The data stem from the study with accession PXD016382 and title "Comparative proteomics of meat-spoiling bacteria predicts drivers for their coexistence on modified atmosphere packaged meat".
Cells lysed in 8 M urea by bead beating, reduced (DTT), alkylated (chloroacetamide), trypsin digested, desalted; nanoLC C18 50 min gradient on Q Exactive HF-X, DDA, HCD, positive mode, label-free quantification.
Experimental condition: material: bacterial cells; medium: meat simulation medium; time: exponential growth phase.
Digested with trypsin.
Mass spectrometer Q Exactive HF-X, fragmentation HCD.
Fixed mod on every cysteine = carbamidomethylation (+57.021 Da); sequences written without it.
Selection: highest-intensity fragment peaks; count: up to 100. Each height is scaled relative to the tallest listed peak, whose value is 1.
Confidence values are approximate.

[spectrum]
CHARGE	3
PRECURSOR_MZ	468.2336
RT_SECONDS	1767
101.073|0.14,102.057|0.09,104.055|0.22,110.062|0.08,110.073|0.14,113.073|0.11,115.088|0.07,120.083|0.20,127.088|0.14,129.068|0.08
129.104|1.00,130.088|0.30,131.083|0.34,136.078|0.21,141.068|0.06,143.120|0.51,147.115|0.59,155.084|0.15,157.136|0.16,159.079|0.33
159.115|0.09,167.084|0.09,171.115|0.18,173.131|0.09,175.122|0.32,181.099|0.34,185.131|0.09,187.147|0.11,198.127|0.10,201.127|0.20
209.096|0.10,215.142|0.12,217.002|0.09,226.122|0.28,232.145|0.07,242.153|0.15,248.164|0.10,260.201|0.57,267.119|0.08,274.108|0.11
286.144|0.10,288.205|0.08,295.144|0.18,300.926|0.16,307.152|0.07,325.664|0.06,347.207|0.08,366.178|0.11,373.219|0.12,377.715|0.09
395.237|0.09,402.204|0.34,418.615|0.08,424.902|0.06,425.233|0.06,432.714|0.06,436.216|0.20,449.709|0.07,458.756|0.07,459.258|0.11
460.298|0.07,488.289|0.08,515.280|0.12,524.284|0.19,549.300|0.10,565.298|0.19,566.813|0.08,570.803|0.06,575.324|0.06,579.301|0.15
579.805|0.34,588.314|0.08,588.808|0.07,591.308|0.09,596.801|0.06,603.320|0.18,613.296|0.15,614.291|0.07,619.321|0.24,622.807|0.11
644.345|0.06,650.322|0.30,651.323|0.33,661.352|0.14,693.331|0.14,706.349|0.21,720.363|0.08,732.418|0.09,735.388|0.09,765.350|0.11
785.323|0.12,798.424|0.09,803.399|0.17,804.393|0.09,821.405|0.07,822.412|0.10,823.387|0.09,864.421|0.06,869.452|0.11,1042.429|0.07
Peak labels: y1 +K = 147.12; y2 +L = 260.20; y6 = 661.35; y7 +H = 798.42; y8 +A = 869.45; y10^2 +LM(+15.99) = 565.30; y11^2 +D = 622.81; y12^2 +G = 651.32; b2 +TG = 159.08; b3 +D = 274.11; y1-H2O = 129.10; y1-NH3 = 130.09; y11-NH3^2 = 614.29; y12-CH4SO^2 = 619.32; b2-H2O = 141.07; a2 = 131.08; internal GDL = 286.14; immonium M = 104.06; immonium H = 110.07
Plausible peptides:
  TGDLM(+15.99)AHATNDLK: 99%
Modifications: oxidation on M5
Bonds covered: 8 of 12
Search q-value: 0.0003